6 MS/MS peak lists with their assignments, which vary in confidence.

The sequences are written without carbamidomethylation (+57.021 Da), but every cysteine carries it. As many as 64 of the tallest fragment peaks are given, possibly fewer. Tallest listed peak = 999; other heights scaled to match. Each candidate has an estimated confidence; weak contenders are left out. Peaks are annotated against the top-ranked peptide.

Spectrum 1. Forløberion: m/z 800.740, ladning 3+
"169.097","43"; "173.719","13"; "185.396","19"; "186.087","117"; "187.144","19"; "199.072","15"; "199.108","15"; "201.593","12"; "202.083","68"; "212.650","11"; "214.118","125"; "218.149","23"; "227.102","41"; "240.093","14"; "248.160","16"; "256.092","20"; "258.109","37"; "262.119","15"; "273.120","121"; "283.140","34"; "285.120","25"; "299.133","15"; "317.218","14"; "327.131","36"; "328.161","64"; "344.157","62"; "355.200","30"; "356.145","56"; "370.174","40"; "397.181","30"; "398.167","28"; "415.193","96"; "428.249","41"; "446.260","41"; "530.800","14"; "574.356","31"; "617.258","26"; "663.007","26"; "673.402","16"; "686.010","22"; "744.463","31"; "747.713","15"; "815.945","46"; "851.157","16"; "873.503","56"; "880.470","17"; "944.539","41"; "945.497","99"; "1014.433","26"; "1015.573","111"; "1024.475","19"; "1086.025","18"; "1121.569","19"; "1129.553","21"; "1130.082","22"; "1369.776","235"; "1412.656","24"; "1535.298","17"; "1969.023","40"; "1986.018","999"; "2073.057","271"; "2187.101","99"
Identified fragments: [(218.15, "y2"), (317.22, "y3"), (446.26, "y4"), (574.36, "y5"), (744.46, "y7"), (873.50, "y8"), (944.54, "y9"), (1015.57, "y10"), (1369.78, "y13"), (815.95, "y15^2+"), (880.47, "y16^2+"), (1986.02, "y18"), (2073.06, "y19"), (2187.10, "y20"), (214.12, "b3"), (328.16, "b4"), (415.19, "b5"), (428.25, "y4-18"), (397.18, "b5-18"), (398.17, "b5-17"), (186.09, "internal AN"), (199.11, "internal PE-28"), (202.08, "internal NS"), (227.10, "internal PE"), (262.12, "internal FN"), (273.12, "internal ANS"), (299.13, "internal NSP"), (344.16, "internal AANS"), (355.20, "internal PEK"), (356.15, "internal PEE"), (370.17, "internal ANSP"), (617.26, "internal PEEFN")]
Shortlist:
- AAANSPEEFNPEKAAEAVKEVAK | confident, 99%
Intensity explained: 80%

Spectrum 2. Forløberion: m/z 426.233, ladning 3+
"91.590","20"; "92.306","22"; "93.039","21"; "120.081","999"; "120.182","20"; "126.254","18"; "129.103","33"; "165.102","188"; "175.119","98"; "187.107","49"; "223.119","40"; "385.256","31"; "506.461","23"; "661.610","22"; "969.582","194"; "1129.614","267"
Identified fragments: [(175.12, "y1"), (385.26, "y3"), (969.58, "y8"), (1129.61, "y9"), (120.08, "F immonium")]
Shortlist:
- FCDVTLRPLR | fairly confident, 90%
Intensity explained: 78%

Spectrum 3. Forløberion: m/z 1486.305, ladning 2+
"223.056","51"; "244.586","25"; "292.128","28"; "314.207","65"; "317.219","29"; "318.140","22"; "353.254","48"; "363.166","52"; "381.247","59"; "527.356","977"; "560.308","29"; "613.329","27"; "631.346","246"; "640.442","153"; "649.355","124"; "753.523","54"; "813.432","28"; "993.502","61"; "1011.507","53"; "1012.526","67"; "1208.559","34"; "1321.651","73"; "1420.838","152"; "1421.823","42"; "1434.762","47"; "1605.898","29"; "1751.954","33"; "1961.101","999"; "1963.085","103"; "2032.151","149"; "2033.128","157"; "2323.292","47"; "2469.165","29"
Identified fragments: [(317.22, "y3"), (527.36, "y5"), (640.44, "y6"), (753.52, "y7"), (1420.84, "y13"), (1961.10, "y18"), (2032.15, "y19"), (2323.29, "y21"), (314.21, "b3"), (649.36, "b6"), (1011.51, "b9"), (560.31, "b5-18"), (631.35, "b6-18"), (993.50, "b9-18"), (292.13, "internal YQ"), (363.17, "internal AYQ"), (381.25, "internal IPLG")]
Shortlist:
- SLLYTAYQAPIENSPAEEQIIIPLGIK | fairly confident, 90%
Intensity explained: 80%

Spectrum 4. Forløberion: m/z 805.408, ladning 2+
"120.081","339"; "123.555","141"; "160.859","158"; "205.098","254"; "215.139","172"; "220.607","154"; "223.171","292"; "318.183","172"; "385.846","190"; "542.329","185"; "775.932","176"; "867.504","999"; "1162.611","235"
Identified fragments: [(542.33, "y5"), (867.50, "y8"), (205.10, "b2"), (318.18, "b3"), (120.08, "F immonium")]
Shortlist:
- FGLMFM[Oxidation]PDLPNALK | leaning, 65%
- FGLM[Oxidation]FMPDLPNALK | doubtful, 25%
These differ only in where the modification sits.

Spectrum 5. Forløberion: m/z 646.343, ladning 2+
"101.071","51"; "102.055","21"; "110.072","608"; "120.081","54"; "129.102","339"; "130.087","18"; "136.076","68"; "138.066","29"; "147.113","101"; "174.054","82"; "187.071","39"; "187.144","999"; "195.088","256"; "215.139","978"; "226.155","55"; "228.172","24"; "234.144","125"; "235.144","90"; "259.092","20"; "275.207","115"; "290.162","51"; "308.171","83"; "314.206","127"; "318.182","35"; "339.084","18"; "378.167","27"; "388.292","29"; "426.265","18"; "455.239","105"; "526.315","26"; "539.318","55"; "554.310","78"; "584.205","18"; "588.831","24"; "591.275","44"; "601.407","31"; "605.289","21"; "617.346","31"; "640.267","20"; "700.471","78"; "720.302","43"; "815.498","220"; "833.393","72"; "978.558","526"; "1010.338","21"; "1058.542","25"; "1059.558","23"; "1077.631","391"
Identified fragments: [(147.11, "y1"), (234.14, "y2"), (588.83, "y9^2+"), (605.29, "b4"), (720.30, "b5"), (833.39, "b6"), (1058.54, "b8"), (129.10, "y1-18"), (130.09, "y1-17"), (120.08, "F immonium")]
Shortlist:
- DWRFDIPKSK | fairly confident, 90%
Intensity explained: 13%

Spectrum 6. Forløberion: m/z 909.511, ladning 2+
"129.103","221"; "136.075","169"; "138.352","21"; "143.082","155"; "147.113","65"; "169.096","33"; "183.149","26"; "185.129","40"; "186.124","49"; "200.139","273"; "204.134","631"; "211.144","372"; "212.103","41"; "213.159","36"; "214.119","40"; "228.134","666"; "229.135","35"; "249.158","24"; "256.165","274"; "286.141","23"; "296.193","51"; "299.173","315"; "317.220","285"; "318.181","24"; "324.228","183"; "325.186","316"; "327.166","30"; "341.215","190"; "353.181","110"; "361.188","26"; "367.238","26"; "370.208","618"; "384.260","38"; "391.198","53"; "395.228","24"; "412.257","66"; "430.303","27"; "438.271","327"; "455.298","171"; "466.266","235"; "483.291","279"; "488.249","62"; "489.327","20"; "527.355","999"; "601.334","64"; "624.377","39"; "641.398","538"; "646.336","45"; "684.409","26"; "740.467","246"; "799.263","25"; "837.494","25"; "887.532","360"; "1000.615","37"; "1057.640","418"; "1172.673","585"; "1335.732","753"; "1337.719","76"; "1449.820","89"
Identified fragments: [(147.11, "y1"), (204.13, "y2"), (317.22, "y3"), (430.30, "y4"), (527.36, "y5"), (641.40, "y6"), (740.47, "y7"), (887.53, "y8"), (1000.62, "y9"), (1057.64, "y10"), (1172.67, "y11"), (1335.73, "y12"), (143.08, "b2"), (256.17, "b3"), (370.21, "b4"), (483.29, "b5"), (129.10, "y1-18"), (186.12, "y2-18"), (624.38, "y6-17"), (353.18, "b4-17"), (466.27, "b5-17"), (455.30, "a5"), (183.15, "internal PL-28"), (185.13, "internal AL"), (200.14, "internal LN-28"), (211.14, "internal PL"), (212.10, "internal NP"), (214.12, "internal VN"), (228.13, "internal LN"), (286.14, "internal DGL"), (299.17, "internal ALN"), (318.18, "internal GLF"), (324.23, "internal PLI"), (325.19, "internal NPL"), (361.19, "internal FVN"), (391.20, "internal NLY"), (412.26, "internal ALNL"), (438.27, "internal NPLI"), (136.08, "Y immonium")]
Shortlist:
- AALNLYDGLFVNPLIGK | confident, 99%
Intensity explained: 91%

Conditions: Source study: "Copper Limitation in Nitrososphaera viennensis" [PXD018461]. The specimen is from Nitrososphaera viennensis EN76. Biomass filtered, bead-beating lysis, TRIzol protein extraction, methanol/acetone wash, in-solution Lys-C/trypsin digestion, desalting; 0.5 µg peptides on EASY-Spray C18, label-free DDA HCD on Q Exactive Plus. Cleaved with trypsin. Spectra were acquired on Q Exactive Plus. Fragment m/z values are singly charged equivalents where a charge could be assigned, and as recorded otherwise.